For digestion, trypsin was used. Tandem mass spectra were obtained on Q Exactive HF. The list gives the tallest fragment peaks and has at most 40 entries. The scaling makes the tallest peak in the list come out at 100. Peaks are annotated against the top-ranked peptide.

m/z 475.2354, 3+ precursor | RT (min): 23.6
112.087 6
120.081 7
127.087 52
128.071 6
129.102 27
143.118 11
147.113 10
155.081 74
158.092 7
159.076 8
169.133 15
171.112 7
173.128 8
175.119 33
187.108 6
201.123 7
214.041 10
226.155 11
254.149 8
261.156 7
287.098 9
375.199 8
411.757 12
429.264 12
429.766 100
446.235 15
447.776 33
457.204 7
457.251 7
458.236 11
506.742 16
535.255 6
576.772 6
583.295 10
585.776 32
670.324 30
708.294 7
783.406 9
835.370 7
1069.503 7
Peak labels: 127.087 -> a2; 129.102 -> y1-H2O; 147.113 -> y1; 155.081 -> b2; 159.076 -> int. TG; 173.128 -> int. VT-CO; 201.123 -> int. VT; 226.155 -> a3; 254.149 -> b3; 261.156 -> y2; 287.098 -> int. GN(deam)N; 375.199 -> y3; 446.235 -> y4; 506.742 -> y9++; 535.255 -> y10++; 576.772 -> y11-H2O++; 583.295 -> y5; 585.776 -> y11++; 670.324 -> y6; 783.406 -> y7; 1069.503 -> y10
Rank 1: GPVTGN(deam)NISHANNK [low] / GPVTGNN(deam)ISHANNK [low]
These differ only in where the modification sits.
Observed mass: 1422.684 Da